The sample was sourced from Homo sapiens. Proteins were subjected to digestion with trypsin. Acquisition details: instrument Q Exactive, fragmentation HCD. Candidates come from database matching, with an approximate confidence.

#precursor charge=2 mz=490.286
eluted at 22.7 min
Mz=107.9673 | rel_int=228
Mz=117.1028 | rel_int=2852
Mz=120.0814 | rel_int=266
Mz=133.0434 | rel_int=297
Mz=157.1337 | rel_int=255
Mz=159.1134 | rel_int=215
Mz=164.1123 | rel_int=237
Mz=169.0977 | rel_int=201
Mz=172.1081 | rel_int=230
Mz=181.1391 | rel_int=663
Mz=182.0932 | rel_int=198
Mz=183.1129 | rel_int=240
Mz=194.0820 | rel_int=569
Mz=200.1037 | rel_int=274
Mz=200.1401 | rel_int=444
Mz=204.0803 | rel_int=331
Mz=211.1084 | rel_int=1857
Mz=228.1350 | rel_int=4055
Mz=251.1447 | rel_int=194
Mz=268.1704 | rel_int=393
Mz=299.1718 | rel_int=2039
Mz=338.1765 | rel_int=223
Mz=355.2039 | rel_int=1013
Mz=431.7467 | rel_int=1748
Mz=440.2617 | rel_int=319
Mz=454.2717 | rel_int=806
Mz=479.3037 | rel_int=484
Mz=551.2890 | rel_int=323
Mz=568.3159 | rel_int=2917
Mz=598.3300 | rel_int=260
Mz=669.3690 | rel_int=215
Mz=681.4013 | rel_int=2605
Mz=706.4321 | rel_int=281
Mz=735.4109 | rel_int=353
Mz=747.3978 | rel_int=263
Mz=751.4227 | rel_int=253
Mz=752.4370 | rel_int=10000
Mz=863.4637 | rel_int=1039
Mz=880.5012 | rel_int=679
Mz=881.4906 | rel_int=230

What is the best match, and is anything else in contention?
- VQAINVSSR[Label:13C(6)] (99%)

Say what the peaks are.
mz,ion
752.4370,y_7
228.1350,b_2
568.3159,y_5
681.4013,y_6
299.1718,b_3
211.1084,b_2-NH3
431.7467,y_8-H2O++
863.4637,y_8-NH3
355.2039,y_3
454.2717,y_4
880.5012,y_8
181.1391,y_1
200.1401,a_2
268.1704,y_2
735.4109,y_7-NH3
551.2890,y_5-NH3
200.1037,internal-QA
164.1123,y_1-NH3
172.1081,internal-QA-CO
338.1765,y_3-NH3
251.1447,y_2-NH3

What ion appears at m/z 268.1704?
The ion at m/z 268.1704 is y_2, corresponding to the last 2 residues (SR), charge 1+.